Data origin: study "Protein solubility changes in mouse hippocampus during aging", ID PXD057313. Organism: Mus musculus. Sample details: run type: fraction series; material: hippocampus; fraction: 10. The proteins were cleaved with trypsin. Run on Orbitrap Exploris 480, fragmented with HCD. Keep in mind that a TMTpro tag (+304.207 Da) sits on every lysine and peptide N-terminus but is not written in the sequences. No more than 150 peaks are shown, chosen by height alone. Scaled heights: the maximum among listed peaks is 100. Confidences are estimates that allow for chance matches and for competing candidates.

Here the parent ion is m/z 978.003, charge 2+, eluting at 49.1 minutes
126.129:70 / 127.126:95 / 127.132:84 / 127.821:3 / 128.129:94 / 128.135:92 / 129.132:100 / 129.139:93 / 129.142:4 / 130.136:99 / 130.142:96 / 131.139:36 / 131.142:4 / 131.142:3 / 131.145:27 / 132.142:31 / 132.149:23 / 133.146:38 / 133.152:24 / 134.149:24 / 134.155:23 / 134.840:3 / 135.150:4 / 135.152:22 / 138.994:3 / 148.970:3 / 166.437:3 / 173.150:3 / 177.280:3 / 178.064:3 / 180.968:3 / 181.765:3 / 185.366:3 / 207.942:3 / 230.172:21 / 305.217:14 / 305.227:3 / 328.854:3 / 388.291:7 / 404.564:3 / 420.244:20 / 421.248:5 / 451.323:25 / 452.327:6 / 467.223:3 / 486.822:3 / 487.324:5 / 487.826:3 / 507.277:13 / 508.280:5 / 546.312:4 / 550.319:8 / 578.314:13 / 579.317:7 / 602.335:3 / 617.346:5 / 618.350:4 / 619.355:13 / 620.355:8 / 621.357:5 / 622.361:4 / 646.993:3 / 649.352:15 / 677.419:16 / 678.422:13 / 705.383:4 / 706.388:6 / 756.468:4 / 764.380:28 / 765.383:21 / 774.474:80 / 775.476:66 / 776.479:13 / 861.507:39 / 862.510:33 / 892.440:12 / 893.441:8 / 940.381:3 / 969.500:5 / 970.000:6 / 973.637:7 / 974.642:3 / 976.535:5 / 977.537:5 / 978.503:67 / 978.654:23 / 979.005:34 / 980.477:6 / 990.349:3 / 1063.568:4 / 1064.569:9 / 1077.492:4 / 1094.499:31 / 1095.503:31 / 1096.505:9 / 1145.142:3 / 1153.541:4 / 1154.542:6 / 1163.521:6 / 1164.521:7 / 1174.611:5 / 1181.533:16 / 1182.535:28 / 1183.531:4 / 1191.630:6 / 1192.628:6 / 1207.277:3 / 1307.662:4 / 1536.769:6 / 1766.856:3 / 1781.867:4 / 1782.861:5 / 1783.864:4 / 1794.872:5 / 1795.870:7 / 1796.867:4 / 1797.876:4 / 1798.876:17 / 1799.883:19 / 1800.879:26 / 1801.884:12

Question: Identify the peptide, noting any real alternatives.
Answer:
- DSAADQSDSPPEK [high]

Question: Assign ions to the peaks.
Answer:
mz,ion
126.129,reporter ion
127.126,reporter ion
127.132,reporter ion
128.129,reporter ion
128.135,reporter ion
129.132,reporter ion
129.139,reporter ion
129.142,reporter ion
130.136,reporter ion
130.142,reporter ion
131.139,reporter ion
131.142,reporter ion
131.142,reporter ion
131.145,reporter ion
132.142,reporter ion
132.149,reporter ion
133.146,reporter ion
133.152,reporter ion
134.149,reporter ion
134.155,reporter ion
135.150,reporter ion
135.152,reporter ion
305.217,intact tag
420.244,b1
421.248,b1 13C
451.323,y1
452.327,y1 13C
507.277,b2
508.280,b2 13C
550.319,a3
578.314,b3
579.317,b3 13C
621.357,a4
622.361,a4 13C
649.352,b4
677.419,y3
678.422,y3 13C
756.468,y4-H2O
764.380,b5
765.383,b5 13C
774.474,y4
775.476,y4 13C
776.479,y4 13C2
861.507,y5
862.510,y5 13C
892.440,b6
893.441,b6 13C
1063.568,y7
1094.499,b8
1095.503,b8 13C
1096.505,b8 13C2
1153.541,a9
1154.542,a9 13C
1163.521,b9-H2O
1164.521,b9-H2O 13C
1181.533,b9
1191.630,y8
1192.628,y8 13C

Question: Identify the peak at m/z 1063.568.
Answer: m/z: 1063.568 | Ion: y7 | Description: the last 7 residues (SDSPPEK), charge 1+